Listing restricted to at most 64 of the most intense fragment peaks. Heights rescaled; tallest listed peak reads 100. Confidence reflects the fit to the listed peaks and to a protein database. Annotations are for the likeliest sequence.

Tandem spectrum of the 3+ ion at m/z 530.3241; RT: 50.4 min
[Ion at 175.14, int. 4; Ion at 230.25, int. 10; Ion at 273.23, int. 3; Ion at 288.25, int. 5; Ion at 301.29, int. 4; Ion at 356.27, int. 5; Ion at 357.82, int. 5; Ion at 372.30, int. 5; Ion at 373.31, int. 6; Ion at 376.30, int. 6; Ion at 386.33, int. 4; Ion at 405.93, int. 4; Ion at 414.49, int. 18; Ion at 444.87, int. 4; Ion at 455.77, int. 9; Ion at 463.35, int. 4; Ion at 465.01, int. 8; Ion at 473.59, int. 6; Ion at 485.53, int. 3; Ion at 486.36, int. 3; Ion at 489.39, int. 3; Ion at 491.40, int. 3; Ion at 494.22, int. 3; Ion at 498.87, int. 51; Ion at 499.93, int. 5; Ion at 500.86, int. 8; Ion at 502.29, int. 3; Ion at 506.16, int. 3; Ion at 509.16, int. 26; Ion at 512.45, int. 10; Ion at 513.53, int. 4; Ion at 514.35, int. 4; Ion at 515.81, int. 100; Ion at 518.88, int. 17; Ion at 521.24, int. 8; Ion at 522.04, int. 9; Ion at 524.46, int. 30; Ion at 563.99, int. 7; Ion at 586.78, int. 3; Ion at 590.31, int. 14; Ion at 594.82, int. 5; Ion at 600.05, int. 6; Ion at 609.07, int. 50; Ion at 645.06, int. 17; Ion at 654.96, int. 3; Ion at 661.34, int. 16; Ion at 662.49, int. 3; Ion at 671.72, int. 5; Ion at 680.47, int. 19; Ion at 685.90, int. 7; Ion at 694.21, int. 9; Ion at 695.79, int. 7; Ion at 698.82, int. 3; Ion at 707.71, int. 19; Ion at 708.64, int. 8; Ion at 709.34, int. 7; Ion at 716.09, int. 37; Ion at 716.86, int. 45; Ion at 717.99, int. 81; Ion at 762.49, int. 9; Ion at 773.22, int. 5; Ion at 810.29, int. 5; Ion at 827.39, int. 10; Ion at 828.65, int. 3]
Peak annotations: y1 = 175.14, y5 = 827.39, y5++ = 414.49, y6++ = 465.01, y10++ = 645.06, b1 = 301.29, b2 = 372.30, b4 = 590.31, b5 = 661.34, b6 = 762.49, b8++ = 609.07, b10++ = 707.71, y6-H2O++ = 455.77, a1 = 273.23, prec-H2O+++ = 524.46, b5 isotope = 662.49
Candidate: [TMT6plex]-AAFAATPK[TMT6plex]PTR
Probability: 99%
Modified residues: a TMT 6/10/11-plex tag on the N-terminus and a TMT 6/10/11-plex tag on K8
Chemical formula: C67[13C]8H123N17[15N]2O18
Calculated mass: 1587.9503 Da
Precursor mass error: +0.1 ppm
Backbone bonds with an ion: 7 of 10
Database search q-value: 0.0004
Order taken from the database: F3-A4, P7-K8, P9-T10

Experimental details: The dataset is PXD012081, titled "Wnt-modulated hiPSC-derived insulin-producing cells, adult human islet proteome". The sample originates from Homo sapiens. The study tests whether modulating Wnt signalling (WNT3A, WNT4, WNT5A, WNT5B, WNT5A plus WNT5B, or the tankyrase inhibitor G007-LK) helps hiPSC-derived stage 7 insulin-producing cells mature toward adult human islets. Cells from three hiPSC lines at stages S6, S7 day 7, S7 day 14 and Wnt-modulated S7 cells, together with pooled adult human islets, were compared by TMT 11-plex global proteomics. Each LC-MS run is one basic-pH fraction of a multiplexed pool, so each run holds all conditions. The sample: run type: fraction series; material: hiPSC-derived pancreatic endocrine cells and adult pancreatic islets (mixed in TMT pool); extract: basic pH reversed-phase peptide fraction. Digestion enzyme: trypsin. Setup: Orbitrap Fusion, CID. Fragments were measured at unit resolution, so match them within 0.5 m/z.